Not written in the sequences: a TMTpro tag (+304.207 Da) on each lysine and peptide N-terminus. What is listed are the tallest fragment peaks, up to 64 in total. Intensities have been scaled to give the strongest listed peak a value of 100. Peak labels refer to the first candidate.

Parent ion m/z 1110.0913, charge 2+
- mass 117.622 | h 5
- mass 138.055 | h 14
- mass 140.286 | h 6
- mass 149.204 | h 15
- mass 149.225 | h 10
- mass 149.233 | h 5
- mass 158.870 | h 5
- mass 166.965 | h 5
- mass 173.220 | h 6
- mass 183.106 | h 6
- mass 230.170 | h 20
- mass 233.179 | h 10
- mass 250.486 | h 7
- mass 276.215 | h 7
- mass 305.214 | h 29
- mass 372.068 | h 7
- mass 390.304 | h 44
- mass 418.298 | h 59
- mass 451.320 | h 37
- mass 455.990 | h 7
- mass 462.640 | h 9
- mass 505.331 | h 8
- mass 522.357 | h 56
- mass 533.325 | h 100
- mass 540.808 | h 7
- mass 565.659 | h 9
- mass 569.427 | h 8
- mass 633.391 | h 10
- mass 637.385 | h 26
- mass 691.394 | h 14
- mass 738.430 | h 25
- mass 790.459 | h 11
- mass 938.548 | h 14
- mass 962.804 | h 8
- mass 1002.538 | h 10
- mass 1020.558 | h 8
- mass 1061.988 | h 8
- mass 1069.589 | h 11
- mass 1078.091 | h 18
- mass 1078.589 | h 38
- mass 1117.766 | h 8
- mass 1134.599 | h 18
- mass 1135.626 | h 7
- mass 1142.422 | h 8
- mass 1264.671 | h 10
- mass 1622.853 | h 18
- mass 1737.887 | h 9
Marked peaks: [(451.320, "y1+ +K"), (522.357, "y2+ +A"), (637.385, "y3+ +D"), (738.430, "y4+ +T"), (938.548, "y6+ +SL"), (418.298, "b1+ +I"), (533.325, "b2+ +N[+0.9840]"), (691.394, "b4+ +GT"), (790.459, "b5+ +V"), (1020.558, "b7+ +TE"), (1134.599, "b8+ +N"), (1135.626, "y8-CH4SO+"), (1264.671, "y9-CH4SO+"), (1622.853, "y13-CH4SO+"), (1737.887, "y14-CH4SO+"), (1002.538, "b7-H2O+"), (390.304, "a1+"), (505.331, "a2+"), (1078.091, "parent-CH4SO++"), (305.214, "intact tag"), (1078.589, "parent-CH4SO++ isotope")]
Rank 1: IN[+0.9840]GTVTENM[+15.9949]SLTDAK
Conf.: 0.99
Theoretical neutral mass: 2218.1648 Da
Error: +1.5 ppm
Explained intensity: 72%
Bonds covered: 11 of 14
Precursor neutral mass: 2218.168 Da

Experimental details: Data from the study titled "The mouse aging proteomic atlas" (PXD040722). Sampled organism(s): Mus musculus. Digestion: trypsin. Acquired on Orbitrap Fusion Lumos.